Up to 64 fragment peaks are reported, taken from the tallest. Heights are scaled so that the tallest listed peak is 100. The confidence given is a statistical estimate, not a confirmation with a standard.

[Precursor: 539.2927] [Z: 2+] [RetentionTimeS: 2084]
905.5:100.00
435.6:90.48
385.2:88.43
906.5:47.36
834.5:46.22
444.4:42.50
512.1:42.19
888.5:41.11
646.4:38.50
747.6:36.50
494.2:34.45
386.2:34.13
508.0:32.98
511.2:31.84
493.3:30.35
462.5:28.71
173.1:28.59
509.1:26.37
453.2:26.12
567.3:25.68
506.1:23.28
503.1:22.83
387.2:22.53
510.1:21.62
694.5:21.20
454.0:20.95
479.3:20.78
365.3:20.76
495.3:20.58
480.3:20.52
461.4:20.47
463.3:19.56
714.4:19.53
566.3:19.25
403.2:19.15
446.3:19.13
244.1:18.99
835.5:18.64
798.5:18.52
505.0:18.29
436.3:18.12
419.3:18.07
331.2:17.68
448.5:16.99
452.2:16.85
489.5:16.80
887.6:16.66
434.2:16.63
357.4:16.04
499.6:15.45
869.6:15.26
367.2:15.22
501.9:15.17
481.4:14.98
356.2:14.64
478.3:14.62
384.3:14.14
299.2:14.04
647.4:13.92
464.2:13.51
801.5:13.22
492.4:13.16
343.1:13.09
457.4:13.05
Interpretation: TAASTLSDIAK
Confidence: 99%
Mods: none
Formula: C45H80N12O18
Calculated mass: 1076.5714 Da
Mass error: -0.5 ppm
Matched intensity: 24%
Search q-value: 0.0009
Source protein: Sperm-associated antigen 6 (TCDM_09750, V5D560)
Residues: 186-196
Observed mass: 1076.571 Da
Residues the ladder does not order: T1-A2, L6-S7, D8-K11
Ions assigned:
- 173.1: b2
- 244.1: b3
- 331.2: b4 or y3
- 446.3: y4
- 646.4: y6
- 647.4: y6 13C
- 747.6: y7
- 834.5: y8
- 835.5: y8 13C
- 887.6: y9-H2O
- 905.5: y9
- 906.5: y9 13C

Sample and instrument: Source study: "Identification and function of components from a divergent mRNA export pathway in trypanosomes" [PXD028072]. The sample material stems from Trypanosoma cruzi Dm28c. The sample: strain: Dm28c; genotype: wild type. The digest was prepared with trypsin. Data were collected on LTQ Orbitrap XL ETD. MS2 resolution: low (0.5 m/z tolerance).